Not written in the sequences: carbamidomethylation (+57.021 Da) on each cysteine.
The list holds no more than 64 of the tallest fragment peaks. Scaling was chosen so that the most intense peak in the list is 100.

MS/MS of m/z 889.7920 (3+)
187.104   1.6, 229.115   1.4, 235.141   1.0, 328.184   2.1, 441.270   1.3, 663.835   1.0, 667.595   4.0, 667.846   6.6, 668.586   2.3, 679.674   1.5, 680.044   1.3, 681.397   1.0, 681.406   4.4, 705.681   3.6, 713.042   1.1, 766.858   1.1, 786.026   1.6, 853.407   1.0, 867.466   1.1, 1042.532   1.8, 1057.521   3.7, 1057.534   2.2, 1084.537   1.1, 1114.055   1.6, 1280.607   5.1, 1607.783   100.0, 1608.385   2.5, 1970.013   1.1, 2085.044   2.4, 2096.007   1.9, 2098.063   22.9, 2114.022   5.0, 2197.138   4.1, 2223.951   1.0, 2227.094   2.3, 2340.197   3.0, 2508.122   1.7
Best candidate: DVIIIPGTHTDTLDHASSLLNYGSK
Posterior probability: 0.60
Peak identities:
m/z 2114.022: y20
m/z 2197.138: b21-NH3
m/z 1057.521: y20(2+)
m/z 2340.197: y22
m/z 2227.094: y21
m/z 328.184: b3
m/z 2096.007: y20-H2O
m/z 1114.055: y21(2+)
m/z 441.270: b4

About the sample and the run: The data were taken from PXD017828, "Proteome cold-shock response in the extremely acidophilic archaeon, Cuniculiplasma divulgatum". The sample under study is from Cuniculiplasma divulgatum. Sample conditions: strain: S5 (JCM 30642T); material: cells; medium: modified DSMZ medium 88. Proteins were proteolysed with trypsin.